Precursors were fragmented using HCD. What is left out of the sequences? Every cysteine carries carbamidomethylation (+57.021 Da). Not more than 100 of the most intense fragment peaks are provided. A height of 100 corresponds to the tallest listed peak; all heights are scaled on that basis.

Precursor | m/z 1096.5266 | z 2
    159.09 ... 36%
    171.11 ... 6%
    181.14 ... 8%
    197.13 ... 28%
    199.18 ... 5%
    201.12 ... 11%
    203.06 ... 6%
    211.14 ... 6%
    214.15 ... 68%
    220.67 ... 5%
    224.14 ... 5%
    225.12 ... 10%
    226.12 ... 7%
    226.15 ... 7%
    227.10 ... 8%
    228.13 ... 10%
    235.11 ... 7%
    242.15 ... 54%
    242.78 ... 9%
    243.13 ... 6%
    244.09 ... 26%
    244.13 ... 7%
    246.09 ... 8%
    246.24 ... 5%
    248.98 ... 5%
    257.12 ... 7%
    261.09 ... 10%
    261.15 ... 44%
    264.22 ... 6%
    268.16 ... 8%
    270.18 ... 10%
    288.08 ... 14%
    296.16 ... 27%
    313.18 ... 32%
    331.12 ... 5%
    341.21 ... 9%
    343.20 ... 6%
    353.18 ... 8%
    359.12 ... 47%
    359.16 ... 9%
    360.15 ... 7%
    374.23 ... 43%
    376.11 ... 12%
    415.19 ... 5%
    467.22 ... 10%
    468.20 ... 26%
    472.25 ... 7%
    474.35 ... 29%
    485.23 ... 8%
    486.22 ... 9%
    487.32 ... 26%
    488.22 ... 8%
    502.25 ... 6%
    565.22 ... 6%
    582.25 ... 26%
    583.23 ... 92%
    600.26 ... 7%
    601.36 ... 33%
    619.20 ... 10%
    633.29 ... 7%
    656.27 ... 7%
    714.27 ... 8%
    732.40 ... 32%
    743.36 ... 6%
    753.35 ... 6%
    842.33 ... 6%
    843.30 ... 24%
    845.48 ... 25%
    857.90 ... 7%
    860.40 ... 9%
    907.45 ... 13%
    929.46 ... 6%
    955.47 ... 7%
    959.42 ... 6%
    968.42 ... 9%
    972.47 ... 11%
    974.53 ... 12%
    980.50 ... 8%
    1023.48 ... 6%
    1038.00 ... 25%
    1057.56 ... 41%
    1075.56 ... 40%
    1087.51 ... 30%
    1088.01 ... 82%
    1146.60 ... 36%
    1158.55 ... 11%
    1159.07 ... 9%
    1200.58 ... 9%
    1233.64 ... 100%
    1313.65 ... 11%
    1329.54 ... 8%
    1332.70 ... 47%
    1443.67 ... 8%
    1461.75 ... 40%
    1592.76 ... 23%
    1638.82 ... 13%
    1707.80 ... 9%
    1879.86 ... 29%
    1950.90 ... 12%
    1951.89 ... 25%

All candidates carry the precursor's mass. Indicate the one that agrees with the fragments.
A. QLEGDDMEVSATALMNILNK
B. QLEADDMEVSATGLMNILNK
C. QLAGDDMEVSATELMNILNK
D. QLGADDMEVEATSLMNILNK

C. The b and y ion matches total 8 for A, 8 for B, 20 for C and 15 for D.

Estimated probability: 0.99
Peak identities:
| m/z | ion |
|---|---|
| 214.15 | a2 |
| 224.14 | b2-H2O |
| 225.12 | b2-NH3 |
| 228.13 | internal-NI |
| 242.15 | b2 |
| 243.13 | internal-EL |
| 244.09 | internal-AGD |
| 244.13 | y2-NH3 |
| 246.09 | internal-MN |
| 261.09 | internal-ME |
| 261.15 | y2 |
| 288.08 | internal-GDD |
| 296.16 | b3-NH3 |
| 313.18 | b3 |
| 341.21 | internal-NIL |
| 353.18 | b4-NH3 |
| 359.12 | internal-AGDD |
| 360.15 | internal-MEV |
| 374.23 | y3 |
| 376.11 | internal-DME |
| 467.22 | b5-H2O |
| 468.20 | b5-NH3 |
| 472.25 | internal-LMNI |
| 485.23 | b5 |
| 487.32 | y4 |
| 582.25 | b6-H2O |
| 583.23 | b6-NH3 |
| 600.26 | b6 |
| 601.36 | y5 |
| 714.27 | b7-NH3 |
| 732.40 | y6 |
| 842.33 | b8-H2O |
| 843.30 | b8-NH3 |
| 845.48 | y7 |
| 959.42 | b9 |
| 974.53 | y8 |
| 1023.48 | y19-H2O²⁺ |
| 1057.56 | y9-H2O |
| 1075.56 | y9 |
| 1087.51 | precursor-H2O²⁺ |
| 1088.01 | precursor-NH3²⁺ |
| 1146.60 | y10 |
| 1233.64 | y11 |
| 1329.54 | b13-H2O |
| 1332.70 | y12 |
| 1461.75 | y13 |
| 1592.76 | y14 |
| 1707.80 | y15 |
| 1879.86 | y17 |
| 1950.90 | y18 |
| 1951.89 | y18 isotope |
Likely also present: GLVIQQVFDNGSIYNPEVLDITEETLHSR/3 at m/z 1096.22, with b2 171.11, b3 270.18, y8 972.47, y10 1200.58, y11 1313.65, y14 1638.82